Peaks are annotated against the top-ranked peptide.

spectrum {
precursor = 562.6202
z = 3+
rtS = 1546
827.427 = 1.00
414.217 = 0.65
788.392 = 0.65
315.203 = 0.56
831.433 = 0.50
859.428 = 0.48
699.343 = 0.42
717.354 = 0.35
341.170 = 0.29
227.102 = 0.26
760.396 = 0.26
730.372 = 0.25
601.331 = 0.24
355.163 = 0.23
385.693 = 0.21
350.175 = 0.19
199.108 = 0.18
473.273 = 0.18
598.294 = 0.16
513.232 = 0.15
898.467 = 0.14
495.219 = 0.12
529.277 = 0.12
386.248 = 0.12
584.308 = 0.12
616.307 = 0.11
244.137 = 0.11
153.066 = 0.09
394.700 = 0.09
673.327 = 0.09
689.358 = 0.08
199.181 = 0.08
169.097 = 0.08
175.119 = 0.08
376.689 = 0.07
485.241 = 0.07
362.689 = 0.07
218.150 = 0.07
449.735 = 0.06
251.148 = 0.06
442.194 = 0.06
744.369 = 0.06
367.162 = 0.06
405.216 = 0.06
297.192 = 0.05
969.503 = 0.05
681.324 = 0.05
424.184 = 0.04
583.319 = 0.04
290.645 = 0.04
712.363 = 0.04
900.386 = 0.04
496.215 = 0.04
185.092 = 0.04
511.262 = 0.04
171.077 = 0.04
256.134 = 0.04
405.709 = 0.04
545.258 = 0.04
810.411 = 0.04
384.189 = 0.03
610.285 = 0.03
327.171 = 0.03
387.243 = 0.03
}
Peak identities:
* 169.097 = internal AP
* 185.092 = internal PS
* 199.108 = internal PE-CO
* 218.150 = y2
* 227.102 = internal PE
* 256.134 = b5-H2O++
* 297.192 = y3-H2O
* 315.203 = y3
* 350.175 = b7-H2O++
* 355.163 = internal PEQ
* 384.189 = internal QSAP
* 385.693 = b8-H2O++
* 394.700 = b8++
* 405.216 = y8-H2O++
* 414.217 = y8++
* 442.194 = internal PEQS
* 449.735 = y9++
* 473.273 = y5
* 511.262 = b5-H2O
* 513.232 = internal PEQSA
* 529.277 = b5
* 545.258 = internal PSTSTA
* 583.319 = y6-H2O
* 584.308 = y6-NH3
* 598.294 = b6-H2O
* 601.331 = y6
* 610.285 = internal PEQSAP
* 616.307 = b6
* 689.358 = a7
* 699.343 = b7-H2O
* 712.363 = y7-H2O
* 717.354 = b7
* 730.372 = y7
* 760.396 = a8
* 788.392 = b8
* 827.427 = y8
* 831.433 = a9
* 859.428 = b9
* 898.467 = y9
* 969.503 = y10
Hits:
1. SRPSTSTAAPEQSAPAK	99%
Modifications: none; Calculated monoisotopic mass: 1684.8380 Da; Precursor error: +0.4 ppm; Intensity explained: 83%; Bond coverage: 10 of 16; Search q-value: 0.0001

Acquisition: Sample: Bombyx mori. Digestion protease: trypsin. Note that the data were acquired on Orbitrap Exploris 480 with HCD fragmentation.